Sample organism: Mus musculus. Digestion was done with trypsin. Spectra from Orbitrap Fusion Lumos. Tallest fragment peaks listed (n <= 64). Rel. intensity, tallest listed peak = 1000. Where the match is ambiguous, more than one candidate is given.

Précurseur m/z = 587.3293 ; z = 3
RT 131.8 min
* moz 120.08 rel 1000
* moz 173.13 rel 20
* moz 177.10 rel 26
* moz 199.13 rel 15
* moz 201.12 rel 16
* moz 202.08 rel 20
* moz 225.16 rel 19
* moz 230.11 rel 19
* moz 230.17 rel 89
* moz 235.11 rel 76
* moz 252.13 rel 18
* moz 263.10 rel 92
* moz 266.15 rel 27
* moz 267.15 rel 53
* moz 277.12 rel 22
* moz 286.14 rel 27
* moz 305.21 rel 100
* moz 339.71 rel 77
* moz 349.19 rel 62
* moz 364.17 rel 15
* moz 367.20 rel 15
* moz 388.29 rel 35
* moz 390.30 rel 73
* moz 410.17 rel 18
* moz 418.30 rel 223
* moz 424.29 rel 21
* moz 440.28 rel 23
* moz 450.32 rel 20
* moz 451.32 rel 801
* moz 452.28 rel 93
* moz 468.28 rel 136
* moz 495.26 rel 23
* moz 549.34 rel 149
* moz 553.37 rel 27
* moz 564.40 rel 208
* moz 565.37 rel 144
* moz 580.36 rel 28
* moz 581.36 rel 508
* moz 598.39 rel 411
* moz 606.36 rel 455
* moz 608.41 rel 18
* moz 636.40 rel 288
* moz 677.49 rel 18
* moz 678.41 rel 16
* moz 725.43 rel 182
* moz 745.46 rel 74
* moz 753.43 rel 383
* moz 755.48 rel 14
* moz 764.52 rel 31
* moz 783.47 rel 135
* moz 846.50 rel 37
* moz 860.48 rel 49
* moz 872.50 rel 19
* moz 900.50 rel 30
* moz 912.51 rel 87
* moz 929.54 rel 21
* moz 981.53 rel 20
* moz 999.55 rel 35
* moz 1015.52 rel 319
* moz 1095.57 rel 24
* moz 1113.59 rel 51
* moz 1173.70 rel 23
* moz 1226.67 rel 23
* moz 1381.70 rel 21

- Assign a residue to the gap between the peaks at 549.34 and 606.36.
  Observed difference: 57.02. Matching residue: glycine (G). Residue mass: 57.02.

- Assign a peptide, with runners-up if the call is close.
  (tmtpro)-LMGFFDFFK(tmtpro)
How sure: confident
Other contenders: none

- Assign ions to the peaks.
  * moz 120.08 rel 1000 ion imm. F
* moz 173.13 rel 20 ion n/a
* moz 177.10 rel 26 ion n/a
* moz 199.13 rel 15 ion n/a
* moz 201.12 rel 16 ion n/a
* moz 202.08 rel 20 ion n/a
* moz 225.16 rel 19 ion n/a
* moz 230.11 rel 19 ion n/a
* moz 230.17 rel 89 ion n/a
* moz 235.11 rel 76 ion internal FD-CO
* moz 252.13 rel 18 ion n/a
* moz 263.10 rel 92 ion internal FD
* moz 266.15 rel 27 ion n/a
* moz 267.15 rel 53 ion n/a
* moz 277.12 rel 22 ion n/a
* moz 286.14 rel 27 ion n/a
* moz 305.21 rel 100 ion intact tag
* moz 339.71 rel 77 ion n/a
* moz 349.19 rel 62 ion n/a
* moz 364.17 rel 15 ion n/a
* moz 367.20 rel 15 ion n/a
* moz 388.29 rel 35 ion n/a
* moz 390.30 rel 73 ion a1
* moz 410.17 rel 18 ion internal FFD
* moz 418.30 rel 223 ion b1
* moz 424.29 rel 21 ion n/a
* moz 440.28 rel 23 ion n/a
* moz 450.32 rel 20 ion n/a
* moz 451.32 rel 801 ion y1
* moz 452.28 rel 93 ion n/a
* moz 468.28 rel 136 ion n/a
* moz 495.26 rel 23 ion n/a
* moz 549.34 rel 149 ion b2
* moz 553.37 rel 27 ion n/a
* moz 564.40 rel 208 ion n/a
* moz 565.37 rel 144 ion n/a
* moz 580.36 rel 28 ion n/a
* moz 581.36 rel 508 ion y2-NH3
* moz 598.39 rel 411 ion y2
* moz 606.36 rel 455 ion b3
* moz 608.41 rel 18 ion n/a
* moz 636.40 rel 288 ion n/a
* moz 677.49 rel 18 ion n/a
* moz 678.41 rel 16 ion n/a
* moz 725.43 rel 182 ion a4
* moz 745.46 rel 74 ion y3
* moz 753.43 rel 383 ion b4
* moz 755.48 rel 14 ion n/a
* moz 764.52 rel 31 ion n/a
* moz 783.47 rel 135 ion n/a
* moz 846.50 rel 37 ion n/a
* moz 860.48 rel 49 ion y4
* moz 872.50 rel 19 ion a5
* moz 900.50 rel 30 ion b5
* moz 912.51 rel 87 ion n/a
* moz 929.54 rel 21 ion n/a
* moz 981.53 rel 20 ion n/a
* moz 999.55 rel 35 ion n/a
* moz 1015.52 rel 319 ion b6
* moz 1095.57 rel 24 ion n/a
* moz 1113.59 rel 51 ion n/a
* moz 1173.70 rel 23 ion n/a
* moz 1226.67 rel 23 ion n/a
* moz 1381.70 rel 21 ion n/a

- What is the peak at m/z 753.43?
  mz=753.43; ion=b4; description=the first 4 residues (LMGF), charge 1+

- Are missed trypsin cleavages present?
  None present.

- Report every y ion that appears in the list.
  y1, y2, y3 and y4.